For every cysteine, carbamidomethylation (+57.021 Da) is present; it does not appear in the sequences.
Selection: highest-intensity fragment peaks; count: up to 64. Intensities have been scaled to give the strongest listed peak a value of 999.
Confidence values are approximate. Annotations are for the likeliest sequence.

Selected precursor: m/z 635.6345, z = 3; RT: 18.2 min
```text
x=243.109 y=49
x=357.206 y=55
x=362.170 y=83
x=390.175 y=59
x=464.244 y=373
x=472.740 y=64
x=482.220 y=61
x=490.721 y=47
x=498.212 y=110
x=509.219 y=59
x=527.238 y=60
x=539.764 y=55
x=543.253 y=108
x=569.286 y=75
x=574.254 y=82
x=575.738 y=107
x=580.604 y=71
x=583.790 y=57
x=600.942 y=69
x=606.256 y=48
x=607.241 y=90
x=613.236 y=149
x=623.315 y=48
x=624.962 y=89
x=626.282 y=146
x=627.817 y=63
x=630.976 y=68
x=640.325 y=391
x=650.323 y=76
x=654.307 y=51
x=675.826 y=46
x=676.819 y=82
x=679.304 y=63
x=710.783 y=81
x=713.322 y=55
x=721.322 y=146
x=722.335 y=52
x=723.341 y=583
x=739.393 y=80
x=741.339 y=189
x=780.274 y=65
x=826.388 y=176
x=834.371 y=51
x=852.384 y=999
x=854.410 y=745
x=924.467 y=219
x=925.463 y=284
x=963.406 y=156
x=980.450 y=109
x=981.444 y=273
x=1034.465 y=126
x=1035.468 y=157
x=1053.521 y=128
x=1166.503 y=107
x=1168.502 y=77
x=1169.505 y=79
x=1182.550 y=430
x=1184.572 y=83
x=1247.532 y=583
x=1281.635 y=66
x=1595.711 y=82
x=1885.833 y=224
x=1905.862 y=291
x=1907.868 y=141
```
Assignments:
464.244 → y4
723.341 → y6 +VC
362.170 → y6(2+)
852.384 → y7 +E
980.450 → y8 +Q
490.721 → y8(2+)
1166.503 → y10 +DA
357.206 → b3 +IKD
569.286 → b5 +PD
640.325 → b6 +A
739.393 → b7 +V
854.410 → b8 +D
925.463 → b9 +A
1053.521 → b10 +Q
1182.550 → b11 +E
1281.635 → b12 +V
721.322 → b13(2+) +C
1595.711 → b15 +PG
607.241 → y5-NH3
834.371 → y7-H2O
963.406 → y8-NH3
482.220 → y8-NH3(2+)
1034.465 → y9-NH3
498.212 → int(PDAVD)
1035.468 → y9-NH3 M+1
Top hit: IKDPDAVDAQEVCPGYK (confidence 99%)
Elemental formula: C82H129N21O29S
Calculated monoisotopic mass: 1903.8986 Da
Share of listed intensity explained: 56%
Backbone bonds with an ion: 11 of 16
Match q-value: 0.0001
Neutral mass: 1903.882 Da
Residues the ladder does not order: I1-D3, P4-D5, P14-G15, Y16-K17

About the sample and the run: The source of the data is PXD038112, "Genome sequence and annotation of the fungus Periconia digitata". Sample species: Periconia digitata. Proteomic data were generated to support genome annotation of the fungus Periconia digitata, grown in several liquid media. Mycelium proteins were extracted sequentially with different buffers and analysed by LC-MS/MS. The sample: strain: Y3 (CNCM I-4278); material: mycelium. Digestion: trypsin. Acquired on timsTOF Pro.